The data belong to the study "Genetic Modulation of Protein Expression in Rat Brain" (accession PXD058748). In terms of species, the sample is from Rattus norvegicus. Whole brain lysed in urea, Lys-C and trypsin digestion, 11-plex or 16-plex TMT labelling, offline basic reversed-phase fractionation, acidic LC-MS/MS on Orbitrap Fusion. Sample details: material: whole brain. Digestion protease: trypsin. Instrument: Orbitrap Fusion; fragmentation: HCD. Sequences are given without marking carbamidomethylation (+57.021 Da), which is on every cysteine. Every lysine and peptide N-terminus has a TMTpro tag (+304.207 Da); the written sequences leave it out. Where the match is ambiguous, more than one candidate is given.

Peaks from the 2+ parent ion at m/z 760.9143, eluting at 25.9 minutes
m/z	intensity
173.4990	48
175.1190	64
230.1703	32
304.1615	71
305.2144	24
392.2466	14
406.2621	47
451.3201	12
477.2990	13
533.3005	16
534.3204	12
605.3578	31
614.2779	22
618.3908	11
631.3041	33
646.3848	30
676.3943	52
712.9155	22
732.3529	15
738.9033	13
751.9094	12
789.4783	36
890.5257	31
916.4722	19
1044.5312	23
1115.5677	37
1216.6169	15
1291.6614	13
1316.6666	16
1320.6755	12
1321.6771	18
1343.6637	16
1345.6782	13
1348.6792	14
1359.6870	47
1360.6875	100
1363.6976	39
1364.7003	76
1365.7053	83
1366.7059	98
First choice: TAGAALTPTEER, 0.99
Modified residues: only the fixed ones
Formula: C58[13C]7H110N16[15N]2O23
Share of listed intensity explained: 42%
Backbone bonds with an ion: 9 of 11
Source protein: Unconventional myosin-IXb (Myo9b, Q63358)
Position in protein: 1313-1324
Organism: Rattus norvegicus
Order not shown by the fragments: P8-E10
Matched peaks:
175.1190,y1
304.1615,y2
631.3041,y5
732.3529,y6
916.4722,y8
1044.5312,y10
1115.5677,y11
406.2621,b1
477.2990,b2
534.3204,b3
605.3578,b4
676.3943,b5
789.4783,b6
890.5257,b7
614.2779,y5-NH3
751.9094,precursor-H2O++
305.2144,tag ion